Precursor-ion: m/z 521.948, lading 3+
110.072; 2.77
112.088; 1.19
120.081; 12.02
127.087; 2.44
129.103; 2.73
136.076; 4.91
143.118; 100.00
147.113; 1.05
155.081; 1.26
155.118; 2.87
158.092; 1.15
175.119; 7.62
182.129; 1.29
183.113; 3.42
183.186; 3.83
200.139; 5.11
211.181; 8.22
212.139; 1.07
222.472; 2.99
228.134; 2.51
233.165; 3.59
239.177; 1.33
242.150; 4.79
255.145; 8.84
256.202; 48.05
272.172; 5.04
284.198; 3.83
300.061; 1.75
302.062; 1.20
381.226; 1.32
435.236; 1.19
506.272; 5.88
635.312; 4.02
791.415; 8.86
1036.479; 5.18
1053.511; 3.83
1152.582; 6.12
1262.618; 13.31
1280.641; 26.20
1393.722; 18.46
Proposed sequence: [Carbamidomethyl]-LLQVFDREAYPR
Probability: 0.85
Alternatives: something else - 0.15
Chemical formula: C71H110N20O20 | Calculated mass: 1562.8205 Da | Cleavages seen: 10 of 11 | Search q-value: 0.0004 | Neutral mass: 1562.822 Da
Fragment annotation: imm. R-NH3 = 112.09; imm. F = 120.08; imm. Y = 136.08; a1 = 143.12; y1-NH3 = 158.09; y1 = 175.12; internal QV-CO = 200.14; internal QV = 228.13; internal LQ = 242.15; y2-NH3 = 255.15; a2 = 256.20; y2 = 272.17; b2 = 284.20; y3 = 435.24; y4 = 506.27; y5 = 635.31; y6 = 791.42; y8-NH3 = 1036.48; y8 = 1053.51; y9 = 1152.58; y10-H2O = 1262.62; y10 = 1280.64; y11 = 1393.72

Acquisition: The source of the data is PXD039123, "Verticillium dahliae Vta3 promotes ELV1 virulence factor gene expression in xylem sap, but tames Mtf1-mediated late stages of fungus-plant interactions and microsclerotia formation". Organism of origin: Verticillium dahliae JR2. Conditions of this sample: strain: JR2; material: mycelium; medium: potato dextrose medium; time: 5 days growth; extract: GFP-Trap pull-down eluate. The protein sample was treated with trypsin for digestion. Data acquired on Q Exactive HF. Fragment m/z values are singly charged equivalents where a charge could be assigned, and as recorded otherwise.